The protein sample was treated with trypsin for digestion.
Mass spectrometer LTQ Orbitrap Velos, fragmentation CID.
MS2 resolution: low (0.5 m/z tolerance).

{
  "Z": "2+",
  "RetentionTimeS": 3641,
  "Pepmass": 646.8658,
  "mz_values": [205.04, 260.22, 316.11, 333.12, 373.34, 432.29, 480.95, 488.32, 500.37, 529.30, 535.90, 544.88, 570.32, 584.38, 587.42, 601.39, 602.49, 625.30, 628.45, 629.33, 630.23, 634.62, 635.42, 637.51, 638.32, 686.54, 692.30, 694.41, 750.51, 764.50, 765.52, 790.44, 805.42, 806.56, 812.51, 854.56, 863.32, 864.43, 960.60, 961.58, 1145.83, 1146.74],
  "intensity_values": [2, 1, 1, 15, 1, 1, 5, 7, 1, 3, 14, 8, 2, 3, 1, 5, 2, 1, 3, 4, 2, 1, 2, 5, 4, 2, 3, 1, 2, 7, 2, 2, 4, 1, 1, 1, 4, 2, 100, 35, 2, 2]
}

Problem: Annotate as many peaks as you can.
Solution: 260.22 -> y_2 +LK, 488.32 -> y_4 +DI, 601.39 -> y_5 +I, 764.50 -> y_6 +Y, 960.60 -> y_8 +PV, 480.95 -> y_8(2+), 544.88 -> y_9(2+) +Q, 333.12 -> b_3 +FGQ, 529.30 -> b_5 +PV, 692.30 -> b_6 +Y, 805.42 -> b_7 +I, 1146.74 -> b_10 +DIL, 584.38 -> y_5-NH3, 535.90 -> y_9-H2O(2+), 602.49 -> y_5 isotope, 765.52 -> y_6 isotope, 806.56 -> b_7 isotope, 961.58 -> y_8 isotope

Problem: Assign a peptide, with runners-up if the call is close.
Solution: FGQPVYIDILK (very strong)

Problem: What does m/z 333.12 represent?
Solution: Peak m/z 333.12 -> b_3: the first 3 residues (FGQ), charge 1+.

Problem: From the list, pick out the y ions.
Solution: y2, y4, y5, y6, y8 and y9.

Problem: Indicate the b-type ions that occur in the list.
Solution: b3, b5, b6, b7 and b10.

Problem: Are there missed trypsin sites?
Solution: No.